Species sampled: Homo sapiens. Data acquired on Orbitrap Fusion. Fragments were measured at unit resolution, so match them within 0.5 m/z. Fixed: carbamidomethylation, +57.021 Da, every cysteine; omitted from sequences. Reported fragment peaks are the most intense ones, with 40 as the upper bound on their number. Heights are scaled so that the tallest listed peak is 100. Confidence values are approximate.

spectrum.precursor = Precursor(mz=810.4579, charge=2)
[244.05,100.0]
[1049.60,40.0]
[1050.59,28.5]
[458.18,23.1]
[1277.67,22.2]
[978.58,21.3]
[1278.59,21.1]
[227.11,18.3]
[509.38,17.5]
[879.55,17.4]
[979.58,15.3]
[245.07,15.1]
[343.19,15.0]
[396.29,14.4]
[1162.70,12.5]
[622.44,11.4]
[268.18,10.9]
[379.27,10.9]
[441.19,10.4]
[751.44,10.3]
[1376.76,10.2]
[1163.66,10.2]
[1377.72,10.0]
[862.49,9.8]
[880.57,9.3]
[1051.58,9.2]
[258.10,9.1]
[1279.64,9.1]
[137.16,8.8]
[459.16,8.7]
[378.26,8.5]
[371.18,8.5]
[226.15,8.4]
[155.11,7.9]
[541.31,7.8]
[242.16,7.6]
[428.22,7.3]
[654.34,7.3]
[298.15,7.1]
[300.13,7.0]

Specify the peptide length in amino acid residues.
Its length is 14 residues.

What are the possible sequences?
DQVDIAVQELLQLK(+8.01), probability 99%

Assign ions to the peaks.
137.16	y1-18
155.11	y1
226.15	b2-18
227.11	b2-17
244.05	b2
268.18	y2
343.19	b3
378.26	y3-18
379.27	y3-17
396.29	y3
441.19	b4-17
458.18	b4
459.16	b4 13C
509.38	y4
622.44	y5
751.44	y6
862.49	y7-17
879.55	y7
880.57	y7 13C
978.58	y8
979.58	y8 13C
1049.60	y9
1050.59	y9 13C
1162.70	y10
1163.66	y10 13C
1277.67	y11
1278.59	y11 13C
1376.76	y12
1377.72	y12 13C

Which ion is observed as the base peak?
At m/z 244.05 the ion is b2, which denotes the first 2 residues (DQ), charge 1+.

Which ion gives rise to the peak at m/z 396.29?
At m/z 396.29: y3, corresponding to the last 3 residues (QLK), charge 1+.

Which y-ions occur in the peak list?
y1, y2, y3, y4, y5, y6, y7, y8, y9, y10, y11 and y12.